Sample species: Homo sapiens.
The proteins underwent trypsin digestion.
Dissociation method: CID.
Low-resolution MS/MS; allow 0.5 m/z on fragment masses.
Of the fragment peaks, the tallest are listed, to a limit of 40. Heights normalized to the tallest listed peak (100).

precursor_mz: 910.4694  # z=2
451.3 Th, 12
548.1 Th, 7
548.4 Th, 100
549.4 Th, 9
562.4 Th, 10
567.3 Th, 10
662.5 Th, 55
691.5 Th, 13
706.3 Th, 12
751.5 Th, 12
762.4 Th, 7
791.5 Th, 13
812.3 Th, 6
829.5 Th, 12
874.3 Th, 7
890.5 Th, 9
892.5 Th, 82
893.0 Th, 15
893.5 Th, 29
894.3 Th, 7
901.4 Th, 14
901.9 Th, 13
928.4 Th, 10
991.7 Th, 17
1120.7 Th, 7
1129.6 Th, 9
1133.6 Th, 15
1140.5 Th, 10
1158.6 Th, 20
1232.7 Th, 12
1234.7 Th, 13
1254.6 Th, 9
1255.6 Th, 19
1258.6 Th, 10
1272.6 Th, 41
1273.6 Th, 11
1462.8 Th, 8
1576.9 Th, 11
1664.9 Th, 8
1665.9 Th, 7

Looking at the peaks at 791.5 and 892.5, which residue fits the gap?
Difference 101.0, in line with threonine (T) (residue mass 101.0).

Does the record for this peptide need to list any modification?
Yes. To report: a TMTpro tag on K14.

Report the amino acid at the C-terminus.
That is lysine (K).

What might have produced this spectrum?
SAVEAQNEVTENPK[+304.2071] (99%)

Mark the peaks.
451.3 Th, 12 y1
548.1 Th, 7 unassigned
548.4 Th, 100 y2
549.4 Th, 9 y2 iso1
562.4 Th, 10 unassigned
567.3 Th, 10 unassigned
662.5 Th, 55 y3
691.5 Th, 13 unassigned
706.3 Th, 12 unassigned
751.5 Th, 12 unassigned
762.4 Th, 7 unassigned
791.5 Th, 13 y4
812.3 Th, 6 b8-NH3
829.5 Th, 12 b8
874.3 Th, 7 unassigned
890.5 Th, 9 unassigned
892.5 Th, 82 y5
893.0 Th, 15 unassigned
893.5 Th, 29 unassigned
894.3 Th, 7 unassigned
901.4 Th, 14 p-H2O++
901.9 Th, 13 unassigned
928.4 Th, 10 b9
991.7 Th, 17 y6
1120.7 Th, 7 y7
1129.6 Th, 9 unassigned
1133.6 Th, 15 unassigned
1140.5 Th, 10 b11-H2O
1158.6 Th, 20 b11
1232.7 Th, 12 unassigned
1234.7 Th, 13 y8
1254.6 Th, 9 b12-H2O
1255.6 Th, 19 b12-NH3
1258.6 Th, 10 unassigned
1272.6 Th, 41 b12
1273.6 Th, 11 b12 iso1
1462.8 Th, 8 unassigned
1576.9 Th, 11 unassigned
1664.9 Th, 8 unassigned
1665.9 Th, 7 unassigned

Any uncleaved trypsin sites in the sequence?
Missed sites: 0.

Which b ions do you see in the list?
b8, b9, b11 and b12.

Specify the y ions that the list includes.
y1, y2, y3, y4, y5, y6, y7 and y8.

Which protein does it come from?
Leucine-rich repeat flightless-interacting protein 1 (LRRFIP1, Q32MZ4), residues 618 to 631.